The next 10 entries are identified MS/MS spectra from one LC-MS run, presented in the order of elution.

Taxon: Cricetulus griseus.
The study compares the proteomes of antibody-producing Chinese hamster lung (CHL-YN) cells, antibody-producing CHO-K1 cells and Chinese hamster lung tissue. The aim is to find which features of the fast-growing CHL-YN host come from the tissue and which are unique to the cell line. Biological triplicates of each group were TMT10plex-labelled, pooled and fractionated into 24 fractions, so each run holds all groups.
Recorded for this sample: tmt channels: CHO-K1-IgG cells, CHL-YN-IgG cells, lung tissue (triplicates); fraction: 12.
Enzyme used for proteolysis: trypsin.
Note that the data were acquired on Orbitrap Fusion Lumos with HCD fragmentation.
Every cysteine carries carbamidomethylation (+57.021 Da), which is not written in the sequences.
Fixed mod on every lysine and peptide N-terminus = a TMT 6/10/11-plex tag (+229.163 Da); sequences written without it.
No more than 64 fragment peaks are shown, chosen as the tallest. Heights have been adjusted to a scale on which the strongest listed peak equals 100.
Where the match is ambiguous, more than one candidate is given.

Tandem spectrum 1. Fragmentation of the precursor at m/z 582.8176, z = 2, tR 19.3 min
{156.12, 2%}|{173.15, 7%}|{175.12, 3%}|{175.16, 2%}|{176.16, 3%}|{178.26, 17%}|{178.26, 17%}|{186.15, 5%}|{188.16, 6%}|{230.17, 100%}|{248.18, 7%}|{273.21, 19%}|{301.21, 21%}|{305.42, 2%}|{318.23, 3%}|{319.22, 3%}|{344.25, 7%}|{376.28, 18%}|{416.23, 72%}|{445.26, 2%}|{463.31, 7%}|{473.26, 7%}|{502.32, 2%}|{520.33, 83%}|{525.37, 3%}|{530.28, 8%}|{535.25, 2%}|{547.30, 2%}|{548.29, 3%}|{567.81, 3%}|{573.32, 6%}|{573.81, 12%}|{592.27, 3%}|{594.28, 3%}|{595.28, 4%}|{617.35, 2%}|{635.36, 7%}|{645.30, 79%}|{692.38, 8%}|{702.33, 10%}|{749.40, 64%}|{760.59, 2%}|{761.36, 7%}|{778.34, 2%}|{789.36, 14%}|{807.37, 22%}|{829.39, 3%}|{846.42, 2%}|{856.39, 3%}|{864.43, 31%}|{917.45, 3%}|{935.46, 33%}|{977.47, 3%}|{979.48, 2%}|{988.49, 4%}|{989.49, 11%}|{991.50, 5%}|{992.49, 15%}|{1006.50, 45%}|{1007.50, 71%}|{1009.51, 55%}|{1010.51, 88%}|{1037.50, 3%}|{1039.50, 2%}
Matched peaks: 230.17: cleaved tag | 273.21: a1 | 301.21: b1 | 376.28: y1 | 416.23: b2 | 445.26: a3 | 463.31: y2 | 473.26: b3 | 502.32: y3-H2O | 520.33: y3 | 530.28: b4 | 573.81: p-H2O^2 | 617.35: y4-H2O | 635.36: y4 | 645.30: b5 | 692.38: y5 | 702.33: b6 | 749.40: y6 | 761.36: a7 | 789.36: b7 | 846.42: y7-H2O | 864.43: y7
Proposed peptide: ADGGDGSK
Assignment confidence: confident
Next best: none in contention
Elemental formula: C42[13C]8H83N11[15N]2O18
Source protein: Coiled-coil domain containing 127 (Ccdc127, G3IFX2)
Species: Cricetulus griseus
Observed mass: 1163.621 Da

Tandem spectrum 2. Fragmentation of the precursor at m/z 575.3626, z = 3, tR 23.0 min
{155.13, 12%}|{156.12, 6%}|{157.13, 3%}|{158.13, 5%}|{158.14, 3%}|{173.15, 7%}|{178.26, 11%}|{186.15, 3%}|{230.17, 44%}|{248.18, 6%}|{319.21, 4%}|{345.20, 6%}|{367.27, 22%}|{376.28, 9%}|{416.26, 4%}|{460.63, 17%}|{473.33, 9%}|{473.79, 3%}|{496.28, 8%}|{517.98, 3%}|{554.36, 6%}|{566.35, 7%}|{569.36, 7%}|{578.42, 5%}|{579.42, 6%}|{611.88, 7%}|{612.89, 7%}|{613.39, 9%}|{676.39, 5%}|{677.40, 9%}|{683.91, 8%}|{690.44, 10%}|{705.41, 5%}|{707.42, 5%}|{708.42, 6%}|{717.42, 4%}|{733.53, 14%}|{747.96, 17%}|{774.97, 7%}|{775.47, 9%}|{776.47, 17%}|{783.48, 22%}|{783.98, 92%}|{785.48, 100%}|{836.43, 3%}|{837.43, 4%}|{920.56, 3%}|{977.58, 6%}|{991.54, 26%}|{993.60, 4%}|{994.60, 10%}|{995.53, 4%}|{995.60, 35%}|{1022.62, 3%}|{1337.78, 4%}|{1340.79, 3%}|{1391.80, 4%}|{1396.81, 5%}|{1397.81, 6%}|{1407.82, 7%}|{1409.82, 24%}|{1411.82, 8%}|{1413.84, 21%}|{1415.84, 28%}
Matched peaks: 230.17: cleaved tag | 345.20: b1 | 367.27: y2^2 | 376.28: y1 | 460.63: y6^3 | 496.28: b5^2 | 569.36: p-H2O^3 | 690.44: y6^2 | 733.53: y2 | 991.54: b5 | 1022.62: y5
Proposed peptide: DKSSDKK
Assignment confidence: fairly confident
Next best: none in contention
Elemental formula: C64[13C]16H138N14[15N]4O22
Observed mass: 1723.066 Da

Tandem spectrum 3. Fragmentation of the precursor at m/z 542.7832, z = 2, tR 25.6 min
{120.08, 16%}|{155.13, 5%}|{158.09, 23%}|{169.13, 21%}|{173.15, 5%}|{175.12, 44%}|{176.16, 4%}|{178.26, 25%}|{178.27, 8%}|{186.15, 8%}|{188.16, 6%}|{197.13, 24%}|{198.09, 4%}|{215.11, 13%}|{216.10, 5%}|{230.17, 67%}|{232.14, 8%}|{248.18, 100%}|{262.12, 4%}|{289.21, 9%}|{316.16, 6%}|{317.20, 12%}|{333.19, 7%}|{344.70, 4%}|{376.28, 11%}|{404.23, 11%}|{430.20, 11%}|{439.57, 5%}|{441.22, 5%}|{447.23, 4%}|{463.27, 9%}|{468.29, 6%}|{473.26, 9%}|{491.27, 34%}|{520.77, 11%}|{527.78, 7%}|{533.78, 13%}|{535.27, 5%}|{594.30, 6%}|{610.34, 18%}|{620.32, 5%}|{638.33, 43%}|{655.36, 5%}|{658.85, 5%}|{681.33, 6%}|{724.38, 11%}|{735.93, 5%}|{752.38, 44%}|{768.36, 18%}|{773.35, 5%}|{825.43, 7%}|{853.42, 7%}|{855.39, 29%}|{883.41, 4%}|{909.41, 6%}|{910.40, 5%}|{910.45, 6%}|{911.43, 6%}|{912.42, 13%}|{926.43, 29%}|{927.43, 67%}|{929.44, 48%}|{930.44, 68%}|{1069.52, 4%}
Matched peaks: 120.08: imm(F) | 158.09: y1-NH3 | 175.12: y1 | 215.11: y2-NH3 | 230.17: cleaved tag | 232.14: y2 | 289.21: a1 | 316.16: y3-NH3 | 317.20: b1 | 333.19: y3 | 404.23: b2 | 430.20: y4-NH3 | 447.23: y4 | 463.27: a3 | 473.26: b3-H2O | 491.27: b3 | 533.78: p-H2O^2 | 594.30: y5 | 610.34: a4 | 620.32: b4-H2O | 638.33: b4 | 681.33: y6 | 724.38: a5 | 752.38: b5 | 768.36: y7 | 825.43: a6 | 853.42: b6 | 910.45: b7
Proposed peptide: SSSFNTGR
Assignment confidence: confident
Next best: none in contention
Elemental formula: C42[13C]4H74N13[15N]O16
Source protein: GDP-mannose 4,6 dehydratase (GMDS, Q8K3X3)
Species: Cricetulus griseus
Observed mass: 1083.552 Da

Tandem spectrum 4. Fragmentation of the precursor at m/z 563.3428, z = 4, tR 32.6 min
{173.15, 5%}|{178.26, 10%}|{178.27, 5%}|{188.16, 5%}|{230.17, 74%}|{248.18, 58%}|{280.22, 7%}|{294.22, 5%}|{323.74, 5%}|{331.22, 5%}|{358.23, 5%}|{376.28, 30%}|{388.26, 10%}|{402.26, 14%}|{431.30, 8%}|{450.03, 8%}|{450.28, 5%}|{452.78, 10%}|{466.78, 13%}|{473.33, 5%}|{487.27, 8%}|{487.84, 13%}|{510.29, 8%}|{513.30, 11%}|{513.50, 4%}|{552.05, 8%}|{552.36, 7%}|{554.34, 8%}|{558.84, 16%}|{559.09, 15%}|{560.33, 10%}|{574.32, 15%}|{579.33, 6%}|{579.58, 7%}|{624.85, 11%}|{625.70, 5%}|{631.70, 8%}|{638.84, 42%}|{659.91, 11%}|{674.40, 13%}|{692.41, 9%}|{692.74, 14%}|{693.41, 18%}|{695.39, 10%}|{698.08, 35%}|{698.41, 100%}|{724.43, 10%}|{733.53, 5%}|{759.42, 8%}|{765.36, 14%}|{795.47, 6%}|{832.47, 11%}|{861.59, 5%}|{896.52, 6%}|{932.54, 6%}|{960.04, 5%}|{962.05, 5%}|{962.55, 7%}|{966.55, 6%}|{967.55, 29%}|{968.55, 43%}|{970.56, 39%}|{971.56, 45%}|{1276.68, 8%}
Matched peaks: 230.17: cleaved tag | 294.22: b1^2 | 376.28: y1 | 402.26: b3^2 | 431.30: y3^2 | 466.78: b4^2 | 487.84: y4^2 | 510.29: b5^2 | 552.36: y5^2 | 558.84: p-H2O^4 | 559.09: p-NH3^4 | 574.32: b6^2 | 625.70: b10^3 | 638.84: b7^2 | 659.91: y7^2 | 695.39: b8^2 | 724.43: y8^2 | 733.53: y2 | 759.42: b9^2 | 832.47: y10^2 | 861.59: y3 | 932.54: b4 | 1276.68: b7
Proposed peptide: KSEESQEIQKK
Assignment confidence: confident
Next best: none in contention
Elemental formula: C87[13C]16H176N20[15N]4O30
Source protein: Rho-associated protein kinase (Rock2, A0A8C2MBP2)
Species: Cricetulus griseus
Observed mass: 2249.342 Da

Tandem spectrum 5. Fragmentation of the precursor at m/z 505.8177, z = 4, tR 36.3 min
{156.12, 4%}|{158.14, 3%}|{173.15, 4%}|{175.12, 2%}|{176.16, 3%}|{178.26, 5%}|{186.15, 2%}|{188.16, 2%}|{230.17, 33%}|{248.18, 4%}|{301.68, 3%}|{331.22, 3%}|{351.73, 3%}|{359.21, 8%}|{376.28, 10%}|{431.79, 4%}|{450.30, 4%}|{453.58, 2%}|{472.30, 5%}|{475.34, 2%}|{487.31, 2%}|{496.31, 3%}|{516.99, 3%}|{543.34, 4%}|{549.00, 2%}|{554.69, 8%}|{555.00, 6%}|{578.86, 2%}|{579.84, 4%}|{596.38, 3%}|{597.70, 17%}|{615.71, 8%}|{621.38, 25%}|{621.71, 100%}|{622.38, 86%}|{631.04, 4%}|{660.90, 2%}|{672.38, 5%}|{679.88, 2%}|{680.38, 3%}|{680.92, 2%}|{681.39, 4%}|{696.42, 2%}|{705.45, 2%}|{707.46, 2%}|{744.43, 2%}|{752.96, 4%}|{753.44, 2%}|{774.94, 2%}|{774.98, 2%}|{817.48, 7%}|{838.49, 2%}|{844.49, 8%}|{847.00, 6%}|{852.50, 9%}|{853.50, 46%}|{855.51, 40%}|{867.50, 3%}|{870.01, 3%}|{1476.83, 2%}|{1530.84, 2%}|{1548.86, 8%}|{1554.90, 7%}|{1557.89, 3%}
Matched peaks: 230.17: cleaved tag | 331.22: a1 | 359.21: b1 | 376.28: y1 | 431.79: y3^2 | 450.30: y5^3 | 472.30: b2 | 487.31: y2-H2O | 496.31: y4^2 | 516.99: y7^3 | 543.34: b3 | 549.00: b8^3 | 554.69: y8^3 | 579.84: b6^2 | 672.38: b4 | 774.98: y7^2
Proposed peptide: ELAEKEKEK
Assignment confidence: fairly confident
Next best: none in contention
Elemental formula: C79[13C]16H162N16[15N]4O26
Observed mass: 2019.242 Da

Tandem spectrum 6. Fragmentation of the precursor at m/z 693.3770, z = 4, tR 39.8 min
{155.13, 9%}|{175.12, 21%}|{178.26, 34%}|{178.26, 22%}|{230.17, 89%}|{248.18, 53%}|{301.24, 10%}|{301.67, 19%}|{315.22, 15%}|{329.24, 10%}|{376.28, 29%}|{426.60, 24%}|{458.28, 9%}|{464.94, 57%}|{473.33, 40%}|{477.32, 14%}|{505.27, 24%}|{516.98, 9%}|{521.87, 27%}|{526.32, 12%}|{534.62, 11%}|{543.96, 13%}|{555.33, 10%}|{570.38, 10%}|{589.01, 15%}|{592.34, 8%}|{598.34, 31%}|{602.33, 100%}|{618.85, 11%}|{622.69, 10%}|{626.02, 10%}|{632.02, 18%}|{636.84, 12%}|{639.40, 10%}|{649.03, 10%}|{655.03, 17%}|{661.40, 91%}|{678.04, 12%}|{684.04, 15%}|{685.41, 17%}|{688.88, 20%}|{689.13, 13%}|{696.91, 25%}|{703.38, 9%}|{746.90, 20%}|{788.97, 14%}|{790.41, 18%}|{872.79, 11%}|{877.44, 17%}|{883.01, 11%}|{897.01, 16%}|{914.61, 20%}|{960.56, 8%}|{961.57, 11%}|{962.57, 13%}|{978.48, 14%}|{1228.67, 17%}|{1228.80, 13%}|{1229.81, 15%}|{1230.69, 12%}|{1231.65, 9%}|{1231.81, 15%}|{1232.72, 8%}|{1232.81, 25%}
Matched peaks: 175.12: y1 | 230.17: cleaved tag | 301.67: y6^2 | 426.60: b5^3 | 464.94: b6^3 | 505.27: y5 | 526.32: b8^3 | 555.33: b9^3 | 598.34: b10^3 | 602.33: y6 | 632.02: b11^3 | 639.40: b5^2 | 688.88: p-H2O^4 | 689.13: p-NH3^4 | 696.91: b6^2 | 703.38: y7 | 788.97: b8^2 | 790.41: y8 | 877.44: y9 | 897.01: b10^2 | 978.48: y10
Proposed peptide: MSKKDDLASETSSTPGTATR
Assignment confidence: confident
Next best: none in contention
Elemental formula: C107[13C]12H203N28[15N]3O41S
Source protein: Ribosomal L1 domain-containing protein 1 (Rsl1d1, G3GWL7)
Species: Cricetulus griseus
Observed mass: 2769.479 Da

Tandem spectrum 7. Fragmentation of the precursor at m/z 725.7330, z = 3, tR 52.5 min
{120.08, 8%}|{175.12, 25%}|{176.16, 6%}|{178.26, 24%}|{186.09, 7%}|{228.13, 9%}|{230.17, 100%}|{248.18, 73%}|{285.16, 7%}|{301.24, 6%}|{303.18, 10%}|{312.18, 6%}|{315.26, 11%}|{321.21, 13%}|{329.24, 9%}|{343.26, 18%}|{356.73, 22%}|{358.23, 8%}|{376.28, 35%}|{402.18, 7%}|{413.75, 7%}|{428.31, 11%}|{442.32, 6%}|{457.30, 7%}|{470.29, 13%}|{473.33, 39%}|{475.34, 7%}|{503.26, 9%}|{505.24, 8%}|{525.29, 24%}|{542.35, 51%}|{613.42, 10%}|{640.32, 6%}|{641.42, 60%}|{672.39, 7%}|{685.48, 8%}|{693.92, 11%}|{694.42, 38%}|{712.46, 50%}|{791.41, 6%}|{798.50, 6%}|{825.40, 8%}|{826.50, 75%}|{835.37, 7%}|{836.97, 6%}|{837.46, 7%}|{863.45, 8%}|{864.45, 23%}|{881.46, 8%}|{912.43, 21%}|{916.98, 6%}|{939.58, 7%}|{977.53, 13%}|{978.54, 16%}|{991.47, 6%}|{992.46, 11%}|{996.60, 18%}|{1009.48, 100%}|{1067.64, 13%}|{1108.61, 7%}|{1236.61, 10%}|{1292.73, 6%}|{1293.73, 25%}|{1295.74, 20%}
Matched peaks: 175.12: y1 | 186.09: internal AN | 228.13: internal NL | 230.17: cleaved tag | 285.16: internal NVA | 301.24: a1 | 312.18: y2 | 329.24: b1 | 428.31: b2 | 505.24: y9^2 | 525.29: y4 | 542.35: b3 | 613.42: a4 | 640.32: y5 | 641.42: b4 | 712.46: b5 | 798.50: a6 | 825.40: y7 | 826.50: b6 | 912.43: y8 | 939.58: b7 | 991.47: y9-H2O | 992.46: y9-NH3 | 996.60: b8 | 1009.48: y9 | 1067.64: b9 | 1236.61: y12
Proposed peptide: VVNVANLGAVPSGQDNVHR
Assignment confidence: confident
Next best: none in contention
Elemental formula: C90[13C]4H156N29[15N]O29
Source protein: AP-3 complex subunit beta (Ap3b1, G3H316)
Species: Cricetulus griseus
Observed mass: 2174.177 Da

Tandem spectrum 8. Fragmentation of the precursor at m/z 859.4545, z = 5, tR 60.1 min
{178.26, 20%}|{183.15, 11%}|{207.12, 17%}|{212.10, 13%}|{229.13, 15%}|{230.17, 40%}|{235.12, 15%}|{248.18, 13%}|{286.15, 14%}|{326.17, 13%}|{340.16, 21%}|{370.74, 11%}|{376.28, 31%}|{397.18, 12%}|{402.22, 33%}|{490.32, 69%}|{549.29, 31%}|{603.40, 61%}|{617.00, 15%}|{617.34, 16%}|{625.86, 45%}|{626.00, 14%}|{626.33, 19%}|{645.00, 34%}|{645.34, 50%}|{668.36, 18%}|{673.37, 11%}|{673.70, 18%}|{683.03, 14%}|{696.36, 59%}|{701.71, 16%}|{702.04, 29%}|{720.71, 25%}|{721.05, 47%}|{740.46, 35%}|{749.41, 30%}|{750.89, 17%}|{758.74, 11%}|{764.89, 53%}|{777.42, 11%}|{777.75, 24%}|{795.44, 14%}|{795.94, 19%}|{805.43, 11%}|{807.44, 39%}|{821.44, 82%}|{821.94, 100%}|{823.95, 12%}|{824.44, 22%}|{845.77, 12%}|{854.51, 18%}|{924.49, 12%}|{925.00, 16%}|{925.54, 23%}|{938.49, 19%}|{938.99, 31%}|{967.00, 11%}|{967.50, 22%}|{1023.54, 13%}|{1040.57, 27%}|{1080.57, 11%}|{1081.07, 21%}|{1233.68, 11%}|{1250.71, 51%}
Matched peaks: 207.12: internal PH-CO | 212.10: internal GPG | 230.17: cleaved tag | 235.12: internal PH | 286.15: internal ER | 326.17: internal PID | 340.16: internal PGGQ | 370.74: y4^2 | 376.28: y1 | 402.22: b2 | 490.32: y2 | 549.29: b3 | 603.40: y3 | 617.34: y9-NH3^2 | 625.86: y9^2 | 626.00: b14^3 | 626.33: b14^3+i | 645.00: b15^3 | 645.34: b15^3+i | 668.36: a4 | 696.36: b4 | 701.71: b17^3 | 702.04: b17^3+i | 720.71: b18^3 | 721.05: b18^3+i | 740.46: y4 | 764.89: b11^2 | 777.42: b20^3 | 777.75: b20^3+i | 795.44: y13^2 | 795.94: y13^2+i | 821.44: b12^2 | 821.94: b12^2+i | 823.95: y14^2 | 824.44: y14^2+i | 854.51: y5 | 925.54: y6 | 938.49: b14^2 | 938.99: b14^2+i | 967.00: b15^2 | 967.50: b15^2+i | 1023.54: b16^2 | 1040.57: y7 | 1080.57: b18^2 | 1081.07: b18^2+i | 1233.68: y9-NH3 | 1250.71: y9
Proposed peptide: GDFFPPERPQQLPHGLGGIGM[+15.9949]GLGPGGQPIDANHLNK
Assignment confidence: confident
Next best: none in contention
Elemental formula: C186[13C]8H300N52[15N]2O54S
Observed mass: 4292.236 Da

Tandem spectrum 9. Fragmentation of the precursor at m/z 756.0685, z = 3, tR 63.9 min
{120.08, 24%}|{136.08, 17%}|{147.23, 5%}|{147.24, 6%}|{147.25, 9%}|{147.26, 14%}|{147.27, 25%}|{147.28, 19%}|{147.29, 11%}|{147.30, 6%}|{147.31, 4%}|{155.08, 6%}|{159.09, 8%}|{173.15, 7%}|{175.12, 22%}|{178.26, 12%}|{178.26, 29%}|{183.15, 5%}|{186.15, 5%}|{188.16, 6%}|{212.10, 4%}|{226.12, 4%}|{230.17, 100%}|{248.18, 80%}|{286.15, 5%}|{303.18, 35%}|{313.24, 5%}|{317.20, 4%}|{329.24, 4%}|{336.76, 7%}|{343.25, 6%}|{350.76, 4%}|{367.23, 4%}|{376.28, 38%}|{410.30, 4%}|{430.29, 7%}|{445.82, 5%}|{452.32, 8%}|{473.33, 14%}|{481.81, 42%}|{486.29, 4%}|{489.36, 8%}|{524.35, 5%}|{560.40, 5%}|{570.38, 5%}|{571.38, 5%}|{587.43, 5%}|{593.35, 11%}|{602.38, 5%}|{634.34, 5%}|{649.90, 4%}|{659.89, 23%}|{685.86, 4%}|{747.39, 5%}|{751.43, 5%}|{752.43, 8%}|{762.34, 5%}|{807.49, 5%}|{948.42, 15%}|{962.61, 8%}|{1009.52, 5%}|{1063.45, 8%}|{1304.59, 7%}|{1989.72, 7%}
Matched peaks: 120.08: imm(F) | 159.09: imm(W) | 175.12: y1 | 230.17: cleaved tag | 286.15: y2-NH3 | 303.18: y2 | 350.76: b2^2 | 481.81: b4^2 | 587.43: b1 | 602.38: b6^2 | 659.89: b7^2 | 762.34: y6 | 948.42: y7 | 962.61: b4 | 1063.45: y8 | 1304.59: y10
Proposed peptide: KIFDLQDWSQEDQR
Assignment confidence: confident
Next best: none in contention
Elemental formula: C95[13C]8H158N24[15N]2O31
Observed mass: 2265.184 Da

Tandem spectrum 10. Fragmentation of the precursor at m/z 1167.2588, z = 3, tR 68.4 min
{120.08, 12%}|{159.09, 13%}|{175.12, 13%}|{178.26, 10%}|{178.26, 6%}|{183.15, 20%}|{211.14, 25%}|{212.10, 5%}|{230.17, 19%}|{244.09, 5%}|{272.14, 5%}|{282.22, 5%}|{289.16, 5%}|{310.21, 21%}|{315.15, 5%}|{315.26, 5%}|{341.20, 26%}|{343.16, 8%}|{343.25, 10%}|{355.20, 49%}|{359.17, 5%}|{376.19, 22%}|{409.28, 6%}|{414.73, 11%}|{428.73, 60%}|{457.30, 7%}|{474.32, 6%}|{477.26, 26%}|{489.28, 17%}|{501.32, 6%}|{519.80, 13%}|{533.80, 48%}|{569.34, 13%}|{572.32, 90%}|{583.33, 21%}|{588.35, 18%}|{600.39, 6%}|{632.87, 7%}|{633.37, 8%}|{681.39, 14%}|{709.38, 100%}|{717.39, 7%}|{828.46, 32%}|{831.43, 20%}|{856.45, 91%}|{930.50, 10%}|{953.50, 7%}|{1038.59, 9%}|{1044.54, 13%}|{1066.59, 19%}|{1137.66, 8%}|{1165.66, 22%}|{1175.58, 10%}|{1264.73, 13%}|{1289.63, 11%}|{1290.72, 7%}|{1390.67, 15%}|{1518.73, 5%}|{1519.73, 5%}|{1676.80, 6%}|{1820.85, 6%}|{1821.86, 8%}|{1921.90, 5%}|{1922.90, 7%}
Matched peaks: 120.08: imm(F) | 159.09: imm(W) | 175.12: y1 | 183.15: internal PL-CO | 211.14: internal PL | 230.17: cleaved tag | 244.09: internal NE | 272.14: y2-NH3 | 289.16: y2 | 310.21: internal PLV | 315.15: internal WQ | 315.26: a1 | 343.16: internal VNE | 343.25: b1 | 355.20: b4^2 | 359.17: y3-NH3 | 376.19: y3 | 409.28: internal PLVV | 428.73: b5^2 | 457.30: b2 | 477.26: b6^2 | 489.28: y4 | 533.80: b7^2 | 572.32: b3 | 583.33: b8^2 | 588.35: y5 | 632.87: b9^2 | 633.37: b9^2+i | 681.39: a4 | 709.38: b4 | 717.39: y6 | 828.46: a5 | 831.43: y7 | 856.45: b5 | 930.50: y8 | 953.50: b6 | 1038.59: a7 | 1044.54: y9 | 1066.59: b7 | 1137.66: a8 | 1165.66: b8 | 1175.58: y10 | 1264.73: b9 | 1289.63: y11 | 1390.67: y12 | 1518.73: y13 | 1519.73: y13+i | 1676.80: y15 | 1820.85: y17 | 1821.86: y17+i | 1921.90: y18 | 1922.90: y18+i
Proposed peptide: LNDHFPLVVWQTGSGTQTNMNVNEVISNR
Assignment confidence: confident
Next best: none in contention
Elemental formula: C149[13C]4H240N43[15N]O48S
Observed mass: 3498.755 Da